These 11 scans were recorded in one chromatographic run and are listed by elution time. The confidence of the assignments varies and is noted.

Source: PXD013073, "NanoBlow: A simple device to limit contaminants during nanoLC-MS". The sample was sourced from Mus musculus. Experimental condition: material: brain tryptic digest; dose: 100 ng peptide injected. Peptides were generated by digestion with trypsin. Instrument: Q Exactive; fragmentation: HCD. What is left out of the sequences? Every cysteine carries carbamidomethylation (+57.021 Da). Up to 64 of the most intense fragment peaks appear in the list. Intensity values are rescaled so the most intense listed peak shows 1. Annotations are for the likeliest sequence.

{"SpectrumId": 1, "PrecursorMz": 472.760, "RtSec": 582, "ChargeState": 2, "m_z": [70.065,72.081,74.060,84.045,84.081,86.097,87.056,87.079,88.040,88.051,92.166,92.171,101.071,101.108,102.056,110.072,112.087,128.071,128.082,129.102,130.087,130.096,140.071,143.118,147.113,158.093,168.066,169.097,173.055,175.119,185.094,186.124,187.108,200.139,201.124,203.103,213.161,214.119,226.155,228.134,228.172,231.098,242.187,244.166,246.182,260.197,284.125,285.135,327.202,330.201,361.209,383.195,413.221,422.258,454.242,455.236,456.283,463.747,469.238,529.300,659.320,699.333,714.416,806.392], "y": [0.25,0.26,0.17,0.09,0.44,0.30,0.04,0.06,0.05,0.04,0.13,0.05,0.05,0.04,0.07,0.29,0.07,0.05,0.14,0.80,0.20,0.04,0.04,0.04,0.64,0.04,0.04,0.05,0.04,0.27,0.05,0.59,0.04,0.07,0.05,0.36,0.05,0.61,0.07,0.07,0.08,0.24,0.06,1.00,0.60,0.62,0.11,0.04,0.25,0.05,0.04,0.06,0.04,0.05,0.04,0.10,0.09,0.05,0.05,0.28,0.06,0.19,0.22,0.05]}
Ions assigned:
70.065  imm. P
72.081  imm. V
74.060  a1+
84.045  imm. E-H2O
84.081  imm. K-NH3
88.040  imm. D
101.108  imm. K
102.056  imm. E
129.102  y1-H2O+
130.087  y1-NH3+
147.113  y1+
203.103  a2+
228.172  y2-H2O+
231.098  b2+
246.182  y2+
284.125  PAD internal
361.209  y3+
383.195  PADV internal
463.747  precursor-H2O++
529.300  y5+
699.333  b7+
714.416  y7+
Putative peptide: TEGKPADVK (firm)
From protein: Microtubule-associated protein 4 (Map4, P27546); Position in protein: 812-820; Species: Mus musculus

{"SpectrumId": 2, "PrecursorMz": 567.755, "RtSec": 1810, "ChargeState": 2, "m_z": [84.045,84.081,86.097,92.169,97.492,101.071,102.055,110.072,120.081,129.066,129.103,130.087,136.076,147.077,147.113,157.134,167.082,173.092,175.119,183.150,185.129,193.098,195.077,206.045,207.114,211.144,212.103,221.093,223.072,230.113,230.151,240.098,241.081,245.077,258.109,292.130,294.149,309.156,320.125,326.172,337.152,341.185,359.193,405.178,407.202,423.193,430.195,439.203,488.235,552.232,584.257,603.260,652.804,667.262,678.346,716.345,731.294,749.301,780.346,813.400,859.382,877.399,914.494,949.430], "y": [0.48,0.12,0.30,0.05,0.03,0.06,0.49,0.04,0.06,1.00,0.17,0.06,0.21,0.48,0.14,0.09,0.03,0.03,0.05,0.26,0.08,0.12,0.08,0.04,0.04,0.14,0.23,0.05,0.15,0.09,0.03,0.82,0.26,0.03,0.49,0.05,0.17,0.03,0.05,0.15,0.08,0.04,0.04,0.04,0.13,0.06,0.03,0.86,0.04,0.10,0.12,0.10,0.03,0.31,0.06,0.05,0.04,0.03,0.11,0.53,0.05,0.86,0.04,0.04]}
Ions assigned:
84.045  imm. E-H2O
84.081  imm. K-NH3
86.097  imm. L/I
101.071  imm. Q
102.055  a1+
129.103  y1-H2O+
130.087  y1-NH3+
147.113  y1+
183.150  PL-CO internal
211.144  PL internal
230.113  a2+
230.151  y2-CH4SO+
240.098  b2-H2O+
241.081  b2-NH3+
245.077  DE internal
258.109  b2+
294.149  y2+
326.172  PLD internal
337.152  b3-H2O+
359.193  y3-CH4SO+
405.178  y3-H2O+
407.202  y7-CH4SO++
423.193  y3+
430.195  y7-H2O++
439.203  y7++
488.235  y4-CH4SO+
552.232  y4+
584.257  PLDEE internal
603.260  y5-CH4SO+
667.262  y5+
716.345  y6-CH4SO+
731.294  PLDEEM[+15.9949] internal
780.346  y6+
813.400  y7-CH4SO+
859.382  y7-H2O+
877.399  y7+
Putative peptide: EQPLDEEM[+15.9949]K (firm)
From protein: Sodium/potassium-transporting ATPase subunit alpha-3 (Atp1a3, Q6PIC6); Position in protein: 517-525; Species: Mus musculus

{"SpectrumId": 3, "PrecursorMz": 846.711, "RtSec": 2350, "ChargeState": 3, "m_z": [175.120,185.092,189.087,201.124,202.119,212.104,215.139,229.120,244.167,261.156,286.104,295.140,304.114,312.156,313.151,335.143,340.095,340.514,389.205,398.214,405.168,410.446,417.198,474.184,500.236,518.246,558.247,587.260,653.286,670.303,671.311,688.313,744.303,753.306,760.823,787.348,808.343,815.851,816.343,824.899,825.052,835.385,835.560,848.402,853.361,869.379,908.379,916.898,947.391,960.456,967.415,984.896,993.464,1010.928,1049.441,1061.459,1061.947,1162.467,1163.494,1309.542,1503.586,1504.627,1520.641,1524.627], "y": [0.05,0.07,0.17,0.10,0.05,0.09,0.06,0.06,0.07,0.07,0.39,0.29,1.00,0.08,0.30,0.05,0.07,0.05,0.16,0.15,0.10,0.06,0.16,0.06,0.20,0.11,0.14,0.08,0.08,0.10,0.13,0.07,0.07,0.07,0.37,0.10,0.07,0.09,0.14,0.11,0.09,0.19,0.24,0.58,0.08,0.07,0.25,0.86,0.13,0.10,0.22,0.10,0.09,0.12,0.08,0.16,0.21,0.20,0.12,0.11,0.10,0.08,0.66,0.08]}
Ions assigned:
185.092  PS internal
189.087  b2+
201.124  DL-CO internal
212.104  PN internal
215.139  LT internal
229.120  DL internal
261.156  y2+
286.104  b3-H2O+
295.140  PSQ-H2O internal
304.114  b3+
313.151  PSQ internal
335.143  y5-NH3++
389.205  a4+
398.214  y3+
417.198  b4+
500.236  b5-H2O+
518.246  b5+
558.247  y4+
671.311  PSQPNF internal
688.313  b7-H2O+
760.823  y12++
787.348  y6+
815.851  y13-H2O++
816.343  y13-NH3++
908.379  y15-NH3++
916.898  y15++
947.391  y7+
967.415  y16++
1010.928  y17++
1061.459  y18++
1162.467  y9+
1309.542  y10+
1520.641  y12+
Putative peptide: TSDLTSTPSQPNFNTCTQCHNK (firm)
From protein: Protein bassoon (Bsn, O88737); Position in protein: 172-193; Species: Mus musculus

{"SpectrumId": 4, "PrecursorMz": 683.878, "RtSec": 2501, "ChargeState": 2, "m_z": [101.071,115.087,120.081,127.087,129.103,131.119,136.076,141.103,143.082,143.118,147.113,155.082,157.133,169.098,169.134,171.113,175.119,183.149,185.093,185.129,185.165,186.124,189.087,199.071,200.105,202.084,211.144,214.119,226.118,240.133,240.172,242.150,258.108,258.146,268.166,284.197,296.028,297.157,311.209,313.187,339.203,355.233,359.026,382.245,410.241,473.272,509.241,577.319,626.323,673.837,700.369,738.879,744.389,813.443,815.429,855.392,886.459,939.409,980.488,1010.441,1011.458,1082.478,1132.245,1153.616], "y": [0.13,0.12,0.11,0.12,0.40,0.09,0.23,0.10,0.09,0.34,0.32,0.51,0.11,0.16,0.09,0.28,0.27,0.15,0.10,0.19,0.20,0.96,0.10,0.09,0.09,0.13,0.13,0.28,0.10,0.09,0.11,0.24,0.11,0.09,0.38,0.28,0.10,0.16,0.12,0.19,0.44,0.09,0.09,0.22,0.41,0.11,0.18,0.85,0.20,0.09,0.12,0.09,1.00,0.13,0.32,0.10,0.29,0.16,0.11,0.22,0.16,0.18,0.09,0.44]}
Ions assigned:
101.071  imm. Q
129.103  y1-H2O+
147.113  y1+
186.124  a2+
214.119  b2+
240.133  AAP internal
242.150  GLA internal
258.146  y2-NH3+
268.166  PGL internal
313.187  GLAA internal
339.203  PGLA internal
410.241  PGLAA internal
473.272  y4+
577.319  y12++
744.389  y7+
815.429  y8+
886.459  y9+
1153.616  y12+
Putative peptide: NVPGLAAPSSPTQK (good)
From protein: Serine/threonine-protein phosphatase 6 regulatory subunit 2 (Ppp6r2, Q8R3Q2); Position in protein: 661-674; Species: Mus musculus
Probable co-eluting peptide: GILAADESVGSM[+15.9949]AK/2 at m/z 682.84, with b2+ 171.113, b3+ 284.197, b4+ 355.233, y5+ 509.241, y9+ 939.409, y10+ 1010.441

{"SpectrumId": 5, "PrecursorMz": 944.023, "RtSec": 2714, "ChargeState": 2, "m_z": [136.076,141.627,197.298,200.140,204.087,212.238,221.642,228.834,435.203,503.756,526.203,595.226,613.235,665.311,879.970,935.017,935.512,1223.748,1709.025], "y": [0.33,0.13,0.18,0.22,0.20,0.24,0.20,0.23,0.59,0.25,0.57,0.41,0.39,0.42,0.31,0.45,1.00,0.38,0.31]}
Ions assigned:
435.203  y3+
935.017  precursor-H2O++
935.512  precursor-NH3++
1223.748  b11+
Putative peptide: RPNKPLFTGLVTQCQK (tentative)

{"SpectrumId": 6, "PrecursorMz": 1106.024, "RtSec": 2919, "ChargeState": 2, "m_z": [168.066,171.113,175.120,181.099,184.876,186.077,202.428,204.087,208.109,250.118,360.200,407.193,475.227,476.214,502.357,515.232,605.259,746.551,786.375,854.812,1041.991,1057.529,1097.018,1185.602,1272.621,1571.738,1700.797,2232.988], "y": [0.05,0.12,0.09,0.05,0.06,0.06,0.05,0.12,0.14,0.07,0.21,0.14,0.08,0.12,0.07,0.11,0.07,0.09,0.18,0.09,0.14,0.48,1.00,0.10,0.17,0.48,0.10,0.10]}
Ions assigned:
175.120  y1+
208.109  b2-H2O+
360.200  y3+
407.193  b4-NH3+
475.227  y4+
515.232  PMASQ internal
786.375  y15++
1041.991  y20++
1057.529  y10+
1097.018  precursor-H2O++
1272.621  y12+
1571.738  y15+
1700.797  y16+
Putative peptide: QPPTSEPMASQPEGSLVDGQR (good)
From protein: Spectrin beta chain (Sptbn2, Q68FG2); Position in protein: 2097-2117; Species: Mus musculus

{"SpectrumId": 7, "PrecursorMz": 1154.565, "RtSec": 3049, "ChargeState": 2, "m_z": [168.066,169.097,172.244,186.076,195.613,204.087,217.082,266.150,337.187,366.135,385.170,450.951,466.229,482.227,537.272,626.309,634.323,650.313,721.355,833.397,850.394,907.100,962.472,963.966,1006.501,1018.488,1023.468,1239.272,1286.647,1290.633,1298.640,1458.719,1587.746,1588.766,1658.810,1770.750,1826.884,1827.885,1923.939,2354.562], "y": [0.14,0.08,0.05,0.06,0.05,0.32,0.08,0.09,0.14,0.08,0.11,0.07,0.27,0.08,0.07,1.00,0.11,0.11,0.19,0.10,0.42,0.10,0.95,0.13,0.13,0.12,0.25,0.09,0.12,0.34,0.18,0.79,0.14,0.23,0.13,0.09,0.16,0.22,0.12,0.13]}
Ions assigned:
169.097  b2+
217.082  ES internal
266.150  PPA internal
337.187  PPAA internal
385.170  b4+
466.229  PPAAE internal
482.227  b5+
626.309  y5+
650.313  b7+
721.355  b8+
850.394  b9+
962.472  y20++
1018.488  b11+
1023.468  y10+
1290.633  y13+
1458.719  y15+
1587.746  y16+
1658.810  y17+
1826.884  y19+
1827.885  y19+ iso1
1923.939  y20+
Putative peptide: APESPPAAEPAPAVGPAGDPCPPR (good)
From protein: Polymerase (RNA) II (DNA directed) polypeptide M (Polr2m, A0A3B2WBC6); Position in protein: 7-30; Species: Mus musculus

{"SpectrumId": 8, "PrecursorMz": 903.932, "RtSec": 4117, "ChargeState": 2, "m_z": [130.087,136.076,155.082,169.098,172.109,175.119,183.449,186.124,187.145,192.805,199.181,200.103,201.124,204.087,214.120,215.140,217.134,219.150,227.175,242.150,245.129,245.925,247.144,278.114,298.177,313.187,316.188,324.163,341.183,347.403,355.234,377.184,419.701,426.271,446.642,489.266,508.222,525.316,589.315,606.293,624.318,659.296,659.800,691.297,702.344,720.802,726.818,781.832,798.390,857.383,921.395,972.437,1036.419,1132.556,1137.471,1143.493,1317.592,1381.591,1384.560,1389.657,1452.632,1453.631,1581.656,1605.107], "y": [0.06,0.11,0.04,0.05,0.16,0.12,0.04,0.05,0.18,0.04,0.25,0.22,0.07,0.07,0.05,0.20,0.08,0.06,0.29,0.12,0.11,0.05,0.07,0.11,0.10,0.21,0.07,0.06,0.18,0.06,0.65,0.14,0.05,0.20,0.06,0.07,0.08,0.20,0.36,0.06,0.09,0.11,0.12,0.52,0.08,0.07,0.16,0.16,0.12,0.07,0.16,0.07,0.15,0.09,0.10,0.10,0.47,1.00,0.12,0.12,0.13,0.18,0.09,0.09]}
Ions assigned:
155.082  GP internal
169.098  AP internal
172.109  QA-CO internal
175.119  y1+
199.181  a2+
200.103  QA internal
217.134  PF-CO internal
227.175  b2+
242.150  LQ internal
245.129  PF internal
313.187  LQA internal
355.234  b3+
426.271  b4+
525.316  y5-CH4SO+
589.315  y5+
659.296  y12-CH4SO++
659.800  y12-CH4SO++ iso1
691.297  y12++
726.818  y13++
921.395  y8+
1036.419  y9+
1137.471  y10+
1317.592  y12-CH4SO+
1381.591  y12+
1452.632  y13+
1453.631  y13+ iso1
Putative peptide: LLQAPFTDCGDGPM[+15.9949]LR (firm)
From protein: Inositol 1,4,5-trisphosphate-gated calcium channel ITPR1 (Itpr1, P11881); Position in protein: 522-537; Species: Mus musculus

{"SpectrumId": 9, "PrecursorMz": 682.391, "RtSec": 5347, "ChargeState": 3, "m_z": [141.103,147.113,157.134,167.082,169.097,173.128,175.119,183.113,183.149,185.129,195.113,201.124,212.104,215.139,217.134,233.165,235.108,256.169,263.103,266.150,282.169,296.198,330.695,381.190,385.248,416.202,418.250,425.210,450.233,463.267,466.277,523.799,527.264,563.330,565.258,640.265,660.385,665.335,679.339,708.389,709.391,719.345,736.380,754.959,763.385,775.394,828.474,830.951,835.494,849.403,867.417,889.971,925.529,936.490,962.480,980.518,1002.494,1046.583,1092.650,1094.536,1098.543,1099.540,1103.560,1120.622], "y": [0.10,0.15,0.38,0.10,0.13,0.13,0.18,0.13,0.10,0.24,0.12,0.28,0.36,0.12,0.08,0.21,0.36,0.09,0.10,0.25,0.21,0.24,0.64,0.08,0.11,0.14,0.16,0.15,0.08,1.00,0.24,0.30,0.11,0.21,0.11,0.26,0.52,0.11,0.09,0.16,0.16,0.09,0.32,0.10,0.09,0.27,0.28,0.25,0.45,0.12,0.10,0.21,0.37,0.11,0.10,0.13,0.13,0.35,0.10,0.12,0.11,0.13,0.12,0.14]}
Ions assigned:
173.128  a2+
175.119  y1+
183.113  b2-H2O+
201.124  b2+
266.150  APP internal
282.169  y5++
296.198  b3-H2O+
330.695  y6++
381.190  PPW internal
385.248  b4+
463.267  y9++
466.277  y4+
563.330  y5+
660.385  y6+
828.474  y8+
830.951  y16++
925.529  y9+
936.490  b9+
1120.622  b11+
Putative peptide: VTLAPPWNGLAPPAPPPPPR (good)
From protein: Ras/Rap GTPase-activating protein SynGAP (Syngap1, F6SEU4); Position in protein: 1306-1325; Species: Mus musculus

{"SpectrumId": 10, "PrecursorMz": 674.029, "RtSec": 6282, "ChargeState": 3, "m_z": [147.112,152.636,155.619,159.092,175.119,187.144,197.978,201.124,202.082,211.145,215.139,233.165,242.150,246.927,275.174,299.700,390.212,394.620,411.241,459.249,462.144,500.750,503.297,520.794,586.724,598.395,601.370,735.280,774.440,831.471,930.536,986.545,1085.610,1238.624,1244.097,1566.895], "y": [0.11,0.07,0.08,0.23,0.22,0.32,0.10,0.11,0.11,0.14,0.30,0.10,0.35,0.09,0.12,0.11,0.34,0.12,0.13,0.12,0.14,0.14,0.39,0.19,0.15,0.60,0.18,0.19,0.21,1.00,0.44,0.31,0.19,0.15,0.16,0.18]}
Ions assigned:
147.112  y1+
187.144  a2+
215.139  b2+
275.174  y2+
299.700  y5++
598.395  y5+
986.545  y8+
1085.610  y9+
Putative peptide: TLTGNTFSLVDCIPLLQK (good)
From protein: Huntingtin (Htt, P42859); Position in protein: 776-793; Species: Mus musculus

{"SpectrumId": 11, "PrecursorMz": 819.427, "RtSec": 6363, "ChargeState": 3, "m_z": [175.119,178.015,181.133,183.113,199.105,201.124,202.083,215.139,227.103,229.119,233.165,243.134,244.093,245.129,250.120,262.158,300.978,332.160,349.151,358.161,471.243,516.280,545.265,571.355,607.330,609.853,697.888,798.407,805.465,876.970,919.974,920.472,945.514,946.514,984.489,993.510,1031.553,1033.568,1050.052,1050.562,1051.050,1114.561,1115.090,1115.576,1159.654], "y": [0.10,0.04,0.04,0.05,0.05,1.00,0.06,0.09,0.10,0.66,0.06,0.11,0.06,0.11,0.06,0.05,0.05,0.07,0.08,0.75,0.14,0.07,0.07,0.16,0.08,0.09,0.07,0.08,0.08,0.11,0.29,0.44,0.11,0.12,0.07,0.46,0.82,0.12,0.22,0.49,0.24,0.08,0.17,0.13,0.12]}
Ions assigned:
175.119  y1+
201.124  a2+
202.083  SN internal
215.139  LE-CO internal
227.103  PE internal
229.119  b2+
243.134  LE internal
245.129  PF internal
332.160  PFS internal
349.151  FSN internal
358.161  b3+
471.243  b4+
516.280  y9++
571.355  y5+
805.465  y7+
919.974  y16++
920.472  y16++ iso1
993.510  y17++
1031.553  y9+
1050.052  y18++
1050.562  y18++ iso1
1159.654  y10+
Putative peptide: DLELFSNPFSFKPEYAPISVR (good)
From protein: EPM2A-interacting protein 1 (Epm2aip1, Q8VEH5); Position in protein: 485-505; Species: Mus musculus